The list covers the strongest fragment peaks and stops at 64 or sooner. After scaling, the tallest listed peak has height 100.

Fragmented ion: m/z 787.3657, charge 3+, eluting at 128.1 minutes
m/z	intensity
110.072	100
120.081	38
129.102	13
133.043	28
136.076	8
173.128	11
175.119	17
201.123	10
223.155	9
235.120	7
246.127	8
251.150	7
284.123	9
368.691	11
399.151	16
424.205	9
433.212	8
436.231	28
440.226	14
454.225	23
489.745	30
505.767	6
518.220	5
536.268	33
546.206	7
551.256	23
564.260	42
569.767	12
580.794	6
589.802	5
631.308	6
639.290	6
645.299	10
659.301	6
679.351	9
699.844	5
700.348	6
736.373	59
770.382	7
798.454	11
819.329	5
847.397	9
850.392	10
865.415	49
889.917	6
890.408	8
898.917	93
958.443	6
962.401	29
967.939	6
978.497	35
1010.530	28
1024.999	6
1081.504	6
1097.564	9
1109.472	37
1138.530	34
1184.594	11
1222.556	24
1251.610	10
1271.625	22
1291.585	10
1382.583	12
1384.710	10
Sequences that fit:
#1 C[Pyro-carbamidomethyl]GILHPGEDFLC[Carbamidomethyl]LEGKDFNR [70%]
Observed mass: 2359.075 Da
Fragment matches: 110.072 (Imm-H); 120.081 (Imm-F); 133.043 (Imm-C(cam)); 175.119 (y1); 223.155 (internal-LH-CO); 235.120 (internal-HP); 251.150 (internal-LH); 284.123 (internal-PGE); 368.691 (y6^2); 399.151 (internal-PGED); 424.205 (y7-H2O^2); 433.212 (y7^2); 436.231 (y3); 536.268 (a5); 551.256 (y4); 564.260 (b5); 569.767 (y9^2); 659.301 (internal-PGEDFL); 679.351 (y5); 699.844 (y11^2); 700.348 (y11^2+i); 736.373 (y6); 847.397 (y7-H2O); 850.392 (y14^2); 865.415 (y7); 889.917 (y15-H2O^2); 890.408 (y15-NH3^2); 898.917 (y15^2); 958.443 (y16-H2O^2); 962.401 (b9); 978.497 (y8); 1109.472 (b10); 1138.530 (y9); 1222.556 (b11); 1251.610 (y10); 1382.583 (b12)

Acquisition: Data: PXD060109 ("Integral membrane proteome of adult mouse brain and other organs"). organism=Mus musculus. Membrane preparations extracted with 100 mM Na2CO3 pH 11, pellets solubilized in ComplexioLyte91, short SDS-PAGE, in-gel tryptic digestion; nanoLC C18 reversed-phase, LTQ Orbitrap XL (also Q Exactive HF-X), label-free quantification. Recorded for this sample: genotype: wild type; material: forebrain; extract: integral membrane fraction (carbonate-extracted); time: adult. Digest: trypsin.